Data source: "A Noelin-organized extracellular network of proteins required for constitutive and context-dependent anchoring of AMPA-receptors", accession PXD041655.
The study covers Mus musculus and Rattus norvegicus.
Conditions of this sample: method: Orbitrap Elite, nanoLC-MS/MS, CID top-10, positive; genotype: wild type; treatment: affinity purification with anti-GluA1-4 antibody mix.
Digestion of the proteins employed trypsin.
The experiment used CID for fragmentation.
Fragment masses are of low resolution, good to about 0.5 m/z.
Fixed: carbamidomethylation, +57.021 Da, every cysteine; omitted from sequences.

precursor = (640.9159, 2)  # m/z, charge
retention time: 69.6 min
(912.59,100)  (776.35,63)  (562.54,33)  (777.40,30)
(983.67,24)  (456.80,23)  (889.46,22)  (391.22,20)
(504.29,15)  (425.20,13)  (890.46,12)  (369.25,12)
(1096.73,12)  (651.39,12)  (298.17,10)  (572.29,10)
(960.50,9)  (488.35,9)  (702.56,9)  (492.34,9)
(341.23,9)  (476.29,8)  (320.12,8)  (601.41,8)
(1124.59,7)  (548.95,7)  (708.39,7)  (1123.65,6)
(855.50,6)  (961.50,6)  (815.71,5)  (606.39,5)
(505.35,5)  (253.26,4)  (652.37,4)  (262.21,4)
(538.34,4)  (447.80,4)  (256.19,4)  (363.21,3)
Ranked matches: {"IAIAPLTITLVR": 0.99}
PTMs: none
Formula: C60H109N15O15
Calculated monoisotopic mass: 1279.8228 Da
Matched intensity: 42%
Backbone bonds with an ion: 6 of 11
Peptide ends: one end was not made by the enzyme
Assigned peaks:
256.19 → y2-H2O
298.17 → b3
341.23 → a4
369.25 → b4
456.80 → y8²⁺
488.35 → y4
492.34 → y9²⁺
548.95 → y10²⁺
601.41 → y5
702.56 → y6
912.59 → y8
983.67 → y9
1096.73 → y10